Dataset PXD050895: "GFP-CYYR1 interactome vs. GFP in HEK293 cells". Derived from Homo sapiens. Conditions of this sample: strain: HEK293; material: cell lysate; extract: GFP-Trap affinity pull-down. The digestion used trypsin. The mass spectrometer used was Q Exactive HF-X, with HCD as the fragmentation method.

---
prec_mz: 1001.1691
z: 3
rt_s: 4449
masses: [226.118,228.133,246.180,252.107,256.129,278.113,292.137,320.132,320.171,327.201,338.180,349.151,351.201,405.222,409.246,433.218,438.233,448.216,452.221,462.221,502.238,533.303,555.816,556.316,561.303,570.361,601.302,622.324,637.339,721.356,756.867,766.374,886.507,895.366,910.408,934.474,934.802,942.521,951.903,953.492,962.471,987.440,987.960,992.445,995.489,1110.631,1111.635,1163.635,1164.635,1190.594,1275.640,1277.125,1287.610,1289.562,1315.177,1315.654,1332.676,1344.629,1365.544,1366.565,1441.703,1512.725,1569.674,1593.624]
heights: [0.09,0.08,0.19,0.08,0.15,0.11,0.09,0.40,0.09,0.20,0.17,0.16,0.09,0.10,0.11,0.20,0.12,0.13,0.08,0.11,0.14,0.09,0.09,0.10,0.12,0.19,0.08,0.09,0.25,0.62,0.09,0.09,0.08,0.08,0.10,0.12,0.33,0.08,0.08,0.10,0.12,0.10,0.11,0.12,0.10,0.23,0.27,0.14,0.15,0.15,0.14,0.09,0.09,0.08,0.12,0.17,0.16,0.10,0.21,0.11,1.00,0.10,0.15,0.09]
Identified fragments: b(3)-H2O at 320.171 | b(3) at 338.180 | y(3) at 351.201 | y(4) at 438.233 | b(4) at 452.221 | b(6) at 622.324 | prec-NH3+++ at 995.489 | y(20)++ at 1190.594 | y(22)++ at 1275.640 | y(23)++ at 1332.676
Interpretation: LSHNGIFTLYSYRDPNTIETLQSFGK
Confidence: 60%
Other candidates: something unlisted (40%)
Measured neutral mass: 3000.485 Da
Apparently also in the isolation window: VLNYAPGPLDTDMQQLAR, 2+, precursor 1001.51. Ions: b(3) at 327.201 | b(5) at 561.303 | y(8) at 962.471 | y(13) at 1441.703